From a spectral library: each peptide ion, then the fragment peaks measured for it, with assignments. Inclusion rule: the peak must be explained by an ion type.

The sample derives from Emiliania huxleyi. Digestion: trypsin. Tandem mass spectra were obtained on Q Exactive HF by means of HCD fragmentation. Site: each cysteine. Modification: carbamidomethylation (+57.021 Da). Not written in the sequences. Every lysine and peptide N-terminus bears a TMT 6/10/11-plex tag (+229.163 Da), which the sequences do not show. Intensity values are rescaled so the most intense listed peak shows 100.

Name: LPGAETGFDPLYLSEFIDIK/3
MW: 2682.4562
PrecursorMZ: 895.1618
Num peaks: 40
120.08 31 Imm-F
136.08 34 Imm-Y
155.08 4 internal PG
177.10 4 internal GF-CO
183.15 29 internal PL-CO
185.09 4 internal DP-CO
201.12 3 internal LS
205.10 4 internal GF
211.14 22 internal PL
213.09 6 internal DP
217.08 6 internal SE
230.17 52 intact tag
249.16 10 internal LY-CO
263.10 3 internal FD
277.15 4 internal LY
315.26 11 a1
320.12 4 internal GFD
326.17 4 internal DPL
343.25 33 b1
355.16 3 internal PGAE
359.25 5 y1-NH3
364.15 3 internal SEF
374.21 8 internal PLY
376.19 3 internal FID
376.28 100 y1
421.17 5 internal TGFD
489.36 67 y2
497.33 6 b3
540.37 4 a4
568.37 12 b4
604.39 35 y3
697.41 16 b5
717.47 15 y4
798.46 3 b6
855.48 8 b7
864.54 7 y5
974.55 3 a8
1002.55 10 b8
1099.57 6 b9-H2O
1117.57 22 b9
Confidence: confident, 99%

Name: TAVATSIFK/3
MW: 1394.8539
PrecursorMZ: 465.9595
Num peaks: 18
120.08 53 Imm-F
230.17 100 intact tag
303.22 4 a1
331.22 15 b1
358.27 6 y1-H2O
359.25 4 y1-NH3
374.26 7 a2
376.28 79 y1
384.25 4 b2-H2O
402.26 60 b2
473.33 14 a3
501.32 75 b3
523.34 88 y2
572.36 34 b4
636.43 5 y3
655.40 12 b5-H2O
673.41 5 b5
742.43 12 b6-H2O
Confidence: confident, 99%

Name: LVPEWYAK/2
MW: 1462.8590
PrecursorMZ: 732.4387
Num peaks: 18
136.08 7 Imm-Y
159.09 3 Imm-W
169.13 3 internal VP-CO
197.13 2 internal VP
199.11 4 internal PE-CO
227.10 6 internal PE
230.17 100 intact tag
315.26 29 a1
343.25 62 b1
376.28 24 y1
413.18 3 internal PEW
414.33 10 a2
442.32 21 b2
447.31 12 y2
610.38 8 y3
668.42 3 b4
796.45 4 y4
1022.55 11 y6
Confidence: confident, 99%

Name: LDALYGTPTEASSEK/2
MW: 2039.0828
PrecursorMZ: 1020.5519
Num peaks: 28
136.08 2 Imm-Y
171.11 3 internal TP-CO
181.10 2 internal TP-H2O
199.11 2 internal TP
230.17 78 intact tag
315.26 14 a1
343.25 18 b1
376.28 23 y1
458.28 100 b2
487.31 1 y2-H2O
501.32 10 a3
505.32 4 y2
529.32 46 b3
592.35 8 y3
614.41 10 a4
642.40 33 b4
679.38 8 y4
750.42 7 y5
777.47 4 a5
805.47 6 b5
862.49 7 b6
879.46 1 y6
935.54 2 a7
945.52 3 b7-H2O
963.53 3 b7
980.51 2 y7
1077.56 8 y8
1235.63 2 y10
Confidence: confident, 99%

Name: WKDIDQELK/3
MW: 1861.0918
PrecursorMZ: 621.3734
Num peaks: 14
230.17 100 intact tag
376.28 57 y1
387.26 3 b2^2+
388.26 3 a1
416.25 5 b1
444.77 35 b3^2+
489.36 25 y2
501.31 3 b4^2+
558.83 15 b5^2+
687.38 3 b7^2+
729.43 4 y4-NH3
746.46 5 y4
888.54 3 b3
974.57 3 y6
Confidence: confident, 99%